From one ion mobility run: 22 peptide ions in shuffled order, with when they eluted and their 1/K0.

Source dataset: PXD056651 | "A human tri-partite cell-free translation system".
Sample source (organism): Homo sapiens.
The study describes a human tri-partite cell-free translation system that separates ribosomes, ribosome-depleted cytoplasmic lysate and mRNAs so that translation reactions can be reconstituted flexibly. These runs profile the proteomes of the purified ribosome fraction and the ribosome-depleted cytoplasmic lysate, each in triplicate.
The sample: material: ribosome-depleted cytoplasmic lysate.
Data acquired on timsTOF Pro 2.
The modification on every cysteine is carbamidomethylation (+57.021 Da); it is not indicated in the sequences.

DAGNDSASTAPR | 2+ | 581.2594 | 10.0 min | 0.886
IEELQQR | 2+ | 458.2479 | 18.9 min | 0.786
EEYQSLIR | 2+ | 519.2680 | 44.3 min | 0.854
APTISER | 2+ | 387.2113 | 15.4 min | 0.748
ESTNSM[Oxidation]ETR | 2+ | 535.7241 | 6.7 min | 0.825
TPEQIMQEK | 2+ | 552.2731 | 28.1 min | 0.873
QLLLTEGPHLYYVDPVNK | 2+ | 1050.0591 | 82.7 min | 1.200
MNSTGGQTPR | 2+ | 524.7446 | 9.4 min | 0.824
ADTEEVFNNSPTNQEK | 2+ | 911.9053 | 37.3 min | 1.042
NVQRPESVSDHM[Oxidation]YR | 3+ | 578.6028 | 16.6 min | 0.874
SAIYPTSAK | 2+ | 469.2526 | 24.6 min | 0.802
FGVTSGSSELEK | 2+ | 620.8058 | 40.2 min | 0.906
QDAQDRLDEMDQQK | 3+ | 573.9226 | 27.6 min | 0.786
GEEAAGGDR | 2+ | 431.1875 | 6.0 min | 0.753
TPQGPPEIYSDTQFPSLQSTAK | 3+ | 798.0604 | 78.4 min | 0.998
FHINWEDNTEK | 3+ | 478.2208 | 49.0 min | 0.738
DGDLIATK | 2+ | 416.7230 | 28.4 min | 0.743
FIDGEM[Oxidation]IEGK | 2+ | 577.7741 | 40.8 min | 0.889
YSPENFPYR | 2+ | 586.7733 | 48.7 min | 0.880
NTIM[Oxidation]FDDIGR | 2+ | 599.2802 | 57.2 min | 0.880
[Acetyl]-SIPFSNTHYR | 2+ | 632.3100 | 58.8 min | 0.955
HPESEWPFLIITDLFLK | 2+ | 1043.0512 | 105.8 min | 1.221